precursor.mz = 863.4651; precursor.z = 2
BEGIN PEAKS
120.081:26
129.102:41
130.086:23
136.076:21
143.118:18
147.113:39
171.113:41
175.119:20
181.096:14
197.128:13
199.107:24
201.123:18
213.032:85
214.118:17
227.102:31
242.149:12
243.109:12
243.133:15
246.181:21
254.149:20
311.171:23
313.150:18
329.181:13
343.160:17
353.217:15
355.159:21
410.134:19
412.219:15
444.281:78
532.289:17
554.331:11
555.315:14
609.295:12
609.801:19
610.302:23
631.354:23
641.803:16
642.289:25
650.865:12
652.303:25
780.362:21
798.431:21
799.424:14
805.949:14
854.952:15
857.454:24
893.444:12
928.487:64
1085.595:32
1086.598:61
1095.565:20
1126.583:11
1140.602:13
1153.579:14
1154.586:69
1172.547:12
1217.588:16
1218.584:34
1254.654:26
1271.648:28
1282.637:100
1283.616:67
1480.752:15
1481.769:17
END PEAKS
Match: DLFRVPEAPEQPTVK (very high, 99%)
Monoisotopic mass: 1724.9097 Da; Error: +3.4 ppm; Share of listed intensity explained: 43%; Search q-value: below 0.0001; Protein's organism: Danio rerio; Neutral mass: 1724.916 Da; Order taken from the database: L2-R4, P6-E7, P9-E10, P12-T13
Matched peaks:
1282.637: b_11
444.281: y_4
1154.586: b_10
928.487: b_8
129.102: y_1-H2O
147.113: y_1
1254.654: a_11
120.081: F immonium
857.454: b_7
631.354: b_5
130.086: y_1-NH3
355.159: internal PEQ
246.181: y_2
798.431: y_7
1095.565: y_10
201.123: a_2
532.289: b_4
1480.752: b_13
854.952: parent-NH3²⁺
555.315: y_5-NH3
805.949: y_14²⁺
1126.583: a_10
554.331: y_5-H2O

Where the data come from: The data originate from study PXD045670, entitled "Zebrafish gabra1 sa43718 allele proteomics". In terms of species, the sample is from Danio rerio. The protease here was trypsin. The measurements were made on Q Exactive.